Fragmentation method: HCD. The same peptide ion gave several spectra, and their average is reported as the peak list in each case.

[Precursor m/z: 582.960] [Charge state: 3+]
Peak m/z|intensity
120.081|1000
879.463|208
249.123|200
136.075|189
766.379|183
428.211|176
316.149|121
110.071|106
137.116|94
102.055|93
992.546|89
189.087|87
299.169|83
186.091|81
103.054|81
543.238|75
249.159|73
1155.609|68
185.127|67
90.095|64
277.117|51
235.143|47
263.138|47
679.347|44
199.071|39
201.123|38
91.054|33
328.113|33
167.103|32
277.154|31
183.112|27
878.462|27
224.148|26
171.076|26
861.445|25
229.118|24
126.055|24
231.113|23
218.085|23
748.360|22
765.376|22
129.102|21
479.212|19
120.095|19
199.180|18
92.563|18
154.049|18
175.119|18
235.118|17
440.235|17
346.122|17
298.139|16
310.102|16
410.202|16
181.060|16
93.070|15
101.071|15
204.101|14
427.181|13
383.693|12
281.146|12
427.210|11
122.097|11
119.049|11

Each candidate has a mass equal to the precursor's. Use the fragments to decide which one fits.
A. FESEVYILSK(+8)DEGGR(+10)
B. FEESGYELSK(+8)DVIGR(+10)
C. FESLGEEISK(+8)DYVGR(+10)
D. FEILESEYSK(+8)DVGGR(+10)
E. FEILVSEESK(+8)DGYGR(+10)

A
Totals of matched b and y ions: 12 for A, 3 for B, 3 for C, 5 for D and 4 for E.

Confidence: 0.99
Peaks accounted for:
imm. E	102.06
imm. F	120.08
imm. Y	136.08
internal-LS-H2O	183.11
y1	185.13
internal-LS	201.12
internal-SK(+8)	224.15
internal-EV	229.12
internal-VY-CO	235.14
a2	249.12
internal-YI-CO	249.16
internal-VY	263.14
b2	277.12
internal-YI	277.15
internal-SEV-H2O	298.14
y3	299.17
internal-SEV	316.15
internal-ESE-H2O	328.11
internal-ESE	346.12
y7(2+)	383.69
y4-H2O	410.20
y4	428.21
y8(2+)	440.24
internal-SEVY	479.21
y5	543.24
y6	679.35
y7	766.38
y8-H2O	861.45
y8	879.46
y9	992.55
y10	1155.61